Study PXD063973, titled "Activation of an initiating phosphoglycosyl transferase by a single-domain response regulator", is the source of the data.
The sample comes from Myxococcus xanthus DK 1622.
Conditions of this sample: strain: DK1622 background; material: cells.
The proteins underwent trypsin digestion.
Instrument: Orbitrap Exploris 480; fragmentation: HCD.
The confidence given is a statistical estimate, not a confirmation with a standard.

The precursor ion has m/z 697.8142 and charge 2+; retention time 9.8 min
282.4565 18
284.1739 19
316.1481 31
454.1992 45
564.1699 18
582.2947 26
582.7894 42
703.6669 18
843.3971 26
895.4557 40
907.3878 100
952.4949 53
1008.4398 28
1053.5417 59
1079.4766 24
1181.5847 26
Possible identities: {"TDVATPM[Oxidation]TGDSQR": 0.90}
Chemical formula: C54H91N17O24S
Theoretical neutral mass: 1393.6144 Da
Bond coverage: 3 of 12
Organism: Myxococcus xanthus
Observed mass: 1393.614 Da
Residues whose order the peaks leave open: T1-V3, P6-R13
Fragment annotation:
m/z 316.1481: b(3)
m/z 454.1992: y(8)^2+
m/z 843.3971: y(8)-CH4SO
m/z 907.3878: y(8)
m/z 1008.4398: y(9)
m/z 1079.4766: y(10)